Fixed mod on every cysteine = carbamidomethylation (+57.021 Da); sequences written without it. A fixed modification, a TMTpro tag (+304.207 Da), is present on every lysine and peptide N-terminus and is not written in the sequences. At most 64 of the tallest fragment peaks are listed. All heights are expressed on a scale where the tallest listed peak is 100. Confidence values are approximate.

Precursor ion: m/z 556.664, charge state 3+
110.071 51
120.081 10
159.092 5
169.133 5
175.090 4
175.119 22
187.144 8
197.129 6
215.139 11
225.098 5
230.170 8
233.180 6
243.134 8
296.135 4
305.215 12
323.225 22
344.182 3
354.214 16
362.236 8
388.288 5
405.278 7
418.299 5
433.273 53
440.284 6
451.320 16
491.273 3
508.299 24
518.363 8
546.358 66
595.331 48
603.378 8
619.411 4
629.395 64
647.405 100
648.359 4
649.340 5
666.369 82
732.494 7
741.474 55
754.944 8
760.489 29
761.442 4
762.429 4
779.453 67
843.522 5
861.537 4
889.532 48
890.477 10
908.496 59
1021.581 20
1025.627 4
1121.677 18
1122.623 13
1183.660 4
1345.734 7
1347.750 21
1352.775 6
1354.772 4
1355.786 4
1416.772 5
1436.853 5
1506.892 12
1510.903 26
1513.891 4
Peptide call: GAITLELASHPVR
Estimated probability: 99%
Molecular formula: C68[13C]7H127N19[15N]2O21
Share of listed intensity explained: 76%
Bond coverage: 10 of 12
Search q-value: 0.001
Neutral mass: 1666.970 Da
Cleavage: one end was not made by the enzyme
Residues the ladder does not order: H10-V12
Peak annotations: b4 at 647.405, y6 at 666.369, y7 at 779.453, b3 at 546.358, b4-18 at 629.395, y8 at 908.496, b2 at 433.273, immonium H at 110.071, b6 at 889.532, y5 at 595.331, b5 at 760.489, y4 at 508.299, y1 at 175.119, y9 at 1021.581, y3-17 at 354.214, y10 at 1122.623, tag ion at 305.215, int(IT) at 215.139, y8-18 at 890.477, int(IT-28) at 187.144, b1 at 362.236, a3 at 518.363, int(LE) at 243.134, a5 at 732.494, a2 at 405.278, int(PV) at 197.129, int(SH) at 225.098, y6-17 at 649.340, int(PV-28) at 169.133, int(ASH) at 296.135, a6 at 861.537, a4 at 619.411, y7-17 at 762.429, y7-18 at 761.442, y6-18 at 648.359, int(TLE) at 344.182, y4-17 at 491.273

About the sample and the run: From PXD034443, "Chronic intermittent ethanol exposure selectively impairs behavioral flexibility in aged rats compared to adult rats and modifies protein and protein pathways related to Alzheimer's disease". Sampled organism(s): Rattus norvegicus. Sample conditions: material: hippocampus; time: aged (70 weeks old at start); tmt mix: ethanol gavage and water gavage rats; fraction: 6. Digestion of the proteins employed trypsin. Spectra from Q Exactive HF.